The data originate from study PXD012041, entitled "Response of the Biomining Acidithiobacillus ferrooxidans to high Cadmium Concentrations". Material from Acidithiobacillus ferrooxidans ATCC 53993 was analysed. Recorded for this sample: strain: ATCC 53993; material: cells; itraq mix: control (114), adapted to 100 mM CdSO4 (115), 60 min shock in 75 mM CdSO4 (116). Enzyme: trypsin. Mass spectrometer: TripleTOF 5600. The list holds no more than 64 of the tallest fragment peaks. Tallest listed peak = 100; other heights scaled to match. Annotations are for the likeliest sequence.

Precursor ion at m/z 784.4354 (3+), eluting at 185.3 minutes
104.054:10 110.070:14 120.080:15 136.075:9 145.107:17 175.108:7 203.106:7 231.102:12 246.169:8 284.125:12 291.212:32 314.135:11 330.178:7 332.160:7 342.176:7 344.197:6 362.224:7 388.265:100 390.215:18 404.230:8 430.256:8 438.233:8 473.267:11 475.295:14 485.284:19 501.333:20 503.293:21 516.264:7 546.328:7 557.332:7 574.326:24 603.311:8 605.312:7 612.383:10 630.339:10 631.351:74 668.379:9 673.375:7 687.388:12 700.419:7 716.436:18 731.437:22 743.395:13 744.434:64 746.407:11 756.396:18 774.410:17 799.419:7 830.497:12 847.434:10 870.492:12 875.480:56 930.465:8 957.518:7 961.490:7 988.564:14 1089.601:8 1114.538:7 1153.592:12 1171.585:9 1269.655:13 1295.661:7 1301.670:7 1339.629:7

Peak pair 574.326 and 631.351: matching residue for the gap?
Gap of 57.025 observed, consistent with residue mass 57.021 for glycine (G).

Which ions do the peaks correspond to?
291.212 = y1 +K[iTRAQ4plex], 388.265 = y2 +P, 731.437 = y5 +TEL, 830.497 = y6 +V, 390.215 = b3 +[iTRAQ4plex]-ASS, 503.293 = b4 +I, 574.326 = b5 +A, 631.351 = b6 +G, 744.434 = b7 +L, 875.480 = b8 +M, 988.564 = b9 +I, 1089.601 = b10 +T, 612.383 = y4-H2O, 485.284 = b4-H2O, 1301.670 = b12-H2O, 475.295 = a4, 716.436 = a7, 332.160 = int(MVT), 104.054 = immonium M, 145.107 = whole tag

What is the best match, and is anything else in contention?
1) [iTRAQ4plex]-ASSIAGLMITTEAMVTELPK[iTRAQ4plex] (almost certain, 99%)

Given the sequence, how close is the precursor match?
The calculated m/z equals 784.4317; accordingly, the error equals +4.8 ppm.

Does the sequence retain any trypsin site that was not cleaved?
None.

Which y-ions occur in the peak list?
y1, y2, y5 and y6.

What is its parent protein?
Chaperonin GroEL (groEL, B5EN19), residues 507 to 526.